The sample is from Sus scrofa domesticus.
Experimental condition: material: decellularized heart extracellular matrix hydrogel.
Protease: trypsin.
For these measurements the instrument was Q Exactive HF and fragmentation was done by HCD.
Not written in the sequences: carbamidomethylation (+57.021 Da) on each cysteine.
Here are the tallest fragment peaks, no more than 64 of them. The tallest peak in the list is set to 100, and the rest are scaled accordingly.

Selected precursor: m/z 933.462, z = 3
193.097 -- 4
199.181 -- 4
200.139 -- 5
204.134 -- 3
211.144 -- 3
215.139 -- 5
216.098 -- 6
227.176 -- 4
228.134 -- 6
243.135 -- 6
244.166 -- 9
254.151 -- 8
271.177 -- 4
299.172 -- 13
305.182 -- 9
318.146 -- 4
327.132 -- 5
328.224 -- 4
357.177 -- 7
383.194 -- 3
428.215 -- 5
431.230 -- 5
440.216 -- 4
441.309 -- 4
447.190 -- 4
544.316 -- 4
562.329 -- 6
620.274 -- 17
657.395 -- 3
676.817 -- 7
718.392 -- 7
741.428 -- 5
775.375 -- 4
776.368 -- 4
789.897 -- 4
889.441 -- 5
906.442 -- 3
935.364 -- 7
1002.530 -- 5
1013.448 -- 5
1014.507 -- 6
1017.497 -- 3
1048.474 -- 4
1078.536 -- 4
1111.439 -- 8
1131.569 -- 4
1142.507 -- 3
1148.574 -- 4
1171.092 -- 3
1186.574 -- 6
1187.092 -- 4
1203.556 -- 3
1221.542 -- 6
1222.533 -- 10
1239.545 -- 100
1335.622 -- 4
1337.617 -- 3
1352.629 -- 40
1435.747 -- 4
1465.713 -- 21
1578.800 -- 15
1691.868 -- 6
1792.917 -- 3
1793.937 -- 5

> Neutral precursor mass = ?
From (m/z − 1.00728) × 3 we get 2797.364 Da.

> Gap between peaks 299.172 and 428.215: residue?
The observed gap, 129.043, agrees with the residue mass of glutamate (E), 129.043.

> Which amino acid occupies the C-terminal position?
That is lysine (K).

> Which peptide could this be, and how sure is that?
ANIENTESFTLLIIPECNRYDTGK [99%]

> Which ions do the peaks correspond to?
1239.545 y_10; 1352.629 y_11; 1465.713 y_12; 620.274 y_10^2; 1578.800 y_13; 299.172 b_3; 305.182 y_3; 676.817 y_11^2; 357.177 NIE internal; 1221.542 y_10-H2O; 243.135 IE internal; 228.134 NI internal; 1691.868 y_14; 216.098 NT internal; 215.139 TL internal; 428.215 b_4; 1013.448 y_8; 200.139 NI-CO internal; 227.176 LL internal; 328.224 TLL internal; 271.177 a_3; 199.181 LL-CO internal; 1078.536 y_18^2; 441.309 TLLI internal; 789.897 y_13^2; 211.144 IP internal; 1203.556 b_11-NH3; 1792.917 y_15; 204.134 y_2

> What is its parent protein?
Titin (A0A480SN35), residues 15596 to 15619; the same sequence is also encoded elsewhere (other genes: 19).